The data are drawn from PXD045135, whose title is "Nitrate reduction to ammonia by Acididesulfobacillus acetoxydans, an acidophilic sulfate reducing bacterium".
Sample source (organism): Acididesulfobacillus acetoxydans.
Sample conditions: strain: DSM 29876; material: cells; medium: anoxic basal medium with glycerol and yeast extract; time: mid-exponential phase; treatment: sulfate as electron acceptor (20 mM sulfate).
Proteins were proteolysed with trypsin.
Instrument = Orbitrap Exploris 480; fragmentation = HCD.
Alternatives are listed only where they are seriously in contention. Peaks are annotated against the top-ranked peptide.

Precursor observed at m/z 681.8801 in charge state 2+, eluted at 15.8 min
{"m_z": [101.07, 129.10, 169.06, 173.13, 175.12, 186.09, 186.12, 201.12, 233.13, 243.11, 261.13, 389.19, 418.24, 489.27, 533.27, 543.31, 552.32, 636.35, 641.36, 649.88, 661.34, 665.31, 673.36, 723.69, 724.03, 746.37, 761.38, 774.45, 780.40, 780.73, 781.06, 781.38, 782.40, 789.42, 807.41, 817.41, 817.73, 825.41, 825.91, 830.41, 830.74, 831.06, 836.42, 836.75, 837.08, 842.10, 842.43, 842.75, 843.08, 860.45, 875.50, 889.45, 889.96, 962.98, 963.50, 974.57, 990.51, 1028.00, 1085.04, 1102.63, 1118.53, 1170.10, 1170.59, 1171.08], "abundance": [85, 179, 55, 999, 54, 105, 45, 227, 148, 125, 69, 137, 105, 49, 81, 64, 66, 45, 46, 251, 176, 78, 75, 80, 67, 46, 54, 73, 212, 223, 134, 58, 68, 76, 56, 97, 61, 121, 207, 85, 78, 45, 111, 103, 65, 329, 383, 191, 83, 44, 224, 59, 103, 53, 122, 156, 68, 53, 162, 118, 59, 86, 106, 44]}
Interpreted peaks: 175.12 y1 | 418.24 y4 | 533.27 y5 | 774.45 y7 | 875.50 y8 | 974.57 y9 | 1102.63 y10 | 261.13 b2 | 389.19 b3 | 543.31 y10-NH3++ | 233.13 a2 | 649.88 parent-CH4SO++ | 673.36 parent-NH3++ | 101.07 Q immonium
Top candidate: M(+15.99)LQVTLKDGSVR
Confidence: 0.99
PTMs: oxidation on M1; Formula: C57H103N17O19S; Theoretical neutral mass: 1361.7337 Da; Matched intensity: 21%; Backbone bonds with an ion: 7 of 11; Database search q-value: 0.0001; Source protein: Threonine--tRNA ligase (thrS, A0A8S0Y1T8); Residues: 1-12; Protein's organism: Acididesulfobacillus acetoxydans; Observed mass: 1361.746 Da; Residues the ladder does not order: M1-L2, L6-K7, G9-V11